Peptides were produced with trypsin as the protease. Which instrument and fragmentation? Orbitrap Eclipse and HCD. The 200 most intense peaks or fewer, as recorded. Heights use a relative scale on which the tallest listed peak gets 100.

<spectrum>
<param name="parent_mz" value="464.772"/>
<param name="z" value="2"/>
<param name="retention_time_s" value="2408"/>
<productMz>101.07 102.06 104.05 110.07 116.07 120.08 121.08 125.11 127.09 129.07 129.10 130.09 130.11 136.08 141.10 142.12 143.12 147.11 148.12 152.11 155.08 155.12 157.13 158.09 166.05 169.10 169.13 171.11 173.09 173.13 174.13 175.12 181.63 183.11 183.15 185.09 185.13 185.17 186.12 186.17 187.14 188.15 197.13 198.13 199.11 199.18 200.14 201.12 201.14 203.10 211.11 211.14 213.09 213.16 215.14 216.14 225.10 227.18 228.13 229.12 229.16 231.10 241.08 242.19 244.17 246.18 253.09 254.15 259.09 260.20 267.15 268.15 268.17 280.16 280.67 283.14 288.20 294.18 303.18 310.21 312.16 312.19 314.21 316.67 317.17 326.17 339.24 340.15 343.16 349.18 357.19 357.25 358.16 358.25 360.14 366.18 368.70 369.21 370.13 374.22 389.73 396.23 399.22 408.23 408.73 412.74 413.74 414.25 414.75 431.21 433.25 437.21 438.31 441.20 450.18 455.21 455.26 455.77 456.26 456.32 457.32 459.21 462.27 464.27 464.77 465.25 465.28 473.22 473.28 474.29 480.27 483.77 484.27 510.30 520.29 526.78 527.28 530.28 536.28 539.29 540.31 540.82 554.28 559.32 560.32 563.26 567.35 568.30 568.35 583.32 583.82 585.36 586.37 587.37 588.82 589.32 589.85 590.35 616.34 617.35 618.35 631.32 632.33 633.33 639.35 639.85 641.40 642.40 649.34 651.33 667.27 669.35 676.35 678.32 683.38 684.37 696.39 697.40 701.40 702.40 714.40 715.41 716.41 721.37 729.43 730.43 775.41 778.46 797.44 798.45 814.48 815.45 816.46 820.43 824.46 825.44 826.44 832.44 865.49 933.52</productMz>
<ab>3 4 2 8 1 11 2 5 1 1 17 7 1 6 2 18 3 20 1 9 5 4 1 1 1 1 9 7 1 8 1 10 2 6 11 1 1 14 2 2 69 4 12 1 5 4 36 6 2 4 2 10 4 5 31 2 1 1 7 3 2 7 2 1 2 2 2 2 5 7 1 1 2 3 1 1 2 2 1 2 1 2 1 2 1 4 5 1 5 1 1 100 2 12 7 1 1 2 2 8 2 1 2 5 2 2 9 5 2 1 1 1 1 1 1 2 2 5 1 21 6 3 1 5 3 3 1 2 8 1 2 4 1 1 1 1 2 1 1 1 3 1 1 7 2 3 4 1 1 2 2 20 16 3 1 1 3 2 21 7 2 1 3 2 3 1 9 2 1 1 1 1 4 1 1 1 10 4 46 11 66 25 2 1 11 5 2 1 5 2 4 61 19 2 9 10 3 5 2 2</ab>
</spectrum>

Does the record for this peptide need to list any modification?
Negative.

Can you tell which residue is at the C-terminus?
Lysine, symbol K.

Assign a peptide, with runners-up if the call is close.
LTEEVPLK (near certain, 99%)

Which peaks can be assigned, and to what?
y3 = 357.25 | a2 = 187.14 | y6 = 714.40 | y7 = 815.45 | b2 = 215.14 | y6+i = 715.41 | y4 = 456.32 | y1 = 147.11 | y5 = 585.36 | y7+i = 816.46 | y1-H2O = 129.10 | y3+i = 358.25 | b2-H2O = 197.13 | PL-CO internal = 183.15 | y6-H2O = 696.39 | PL internal = 211.14 | y1-NH3 = 130.09 | TE internal = 231.10 | TEE internal = 360.14 | y2 = 260.20 | EV-CO internal = 201.12 | y4+i = 457.32 | p-H2O^2 = 455.77 | y3-H2O = 339.24 | y7^2 = 408.23 | EE internal = 259.09 | y7-H2O = 797.44 | TE-CO internal = 203.10 | a2+i = 188.15 | b3-H2O = 326.17 | y6-H2O+i = 697.40 | y5-H2O = 567.35 | imm E = 102.06 | TE-H2O internal = 213.09 | EV internal = 229.12 | TEEV internal = 459.21 | p^2 = 464.77 | b4-H2O = 455.21 | b2+i = 216.14 | EEV internal = 358.16 | EE-H2O internal = 241.08 | y6+2i = 716.41 | b4 = 473.22 | VPL internal = 310.21 | y7-H2O^2 = 399.22 | y7^2+i = 408.73 | y7-H2O+i = 798.45 | EV-H2O internal = 211.11 | b2-H2O+i = 198.13 | y2-H2O = 242.19 | EEV-H2O internal = 340.15 | y1+i = 148.12 | b5-H2O = 554.28 | p-H2O^2+i = 456.26 | b6 = 669.35 | y1-H2O+i = 130.11 | b6-H2O = 651.33 | y4-H2O = 438.31 | y5-H2O+i = 568.35
Probable co-eluting peptide: TIVITSHPGQIVK/3 at m/z 464.95, with y2 = 246.18 | b3 = 314.21 | y6 = 641.40 | y7 = 778.46 | y8 = 865.49